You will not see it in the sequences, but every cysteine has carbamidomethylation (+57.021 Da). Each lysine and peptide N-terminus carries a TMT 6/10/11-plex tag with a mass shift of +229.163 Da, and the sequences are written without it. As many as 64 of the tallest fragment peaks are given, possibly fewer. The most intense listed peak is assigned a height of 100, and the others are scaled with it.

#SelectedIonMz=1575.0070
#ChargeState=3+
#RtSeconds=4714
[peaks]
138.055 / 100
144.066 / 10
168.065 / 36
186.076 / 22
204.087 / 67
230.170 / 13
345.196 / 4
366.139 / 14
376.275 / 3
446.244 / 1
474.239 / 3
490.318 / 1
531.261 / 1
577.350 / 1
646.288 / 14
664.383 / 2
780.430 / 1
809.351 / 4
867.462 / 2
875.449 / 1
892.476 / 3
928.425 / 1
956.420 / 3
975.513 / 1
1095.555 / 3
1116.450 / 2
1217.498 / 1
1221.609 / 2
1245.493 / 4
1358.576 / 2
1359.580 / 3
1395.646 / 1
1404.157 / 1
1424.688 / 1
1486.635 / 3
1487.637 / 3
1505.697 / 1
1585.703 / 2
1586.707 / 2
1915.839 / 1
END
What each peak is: -
Call: no reliable match
Observed mass: 4721.999 Da

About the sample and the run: The sample under study is from Mus musculus. Conditions of this sample: run type: fraction series; material: hippocampus; time: 12 months of age; extract: RIPA-insoluble fraction (8 M urea, 2% SDS); tmt mix: wild type and N40K transgenic; fraction: 30. Proteins were proteolysed with trypsin. Which instrument and fragmentation? Q Exactive HF and HCD.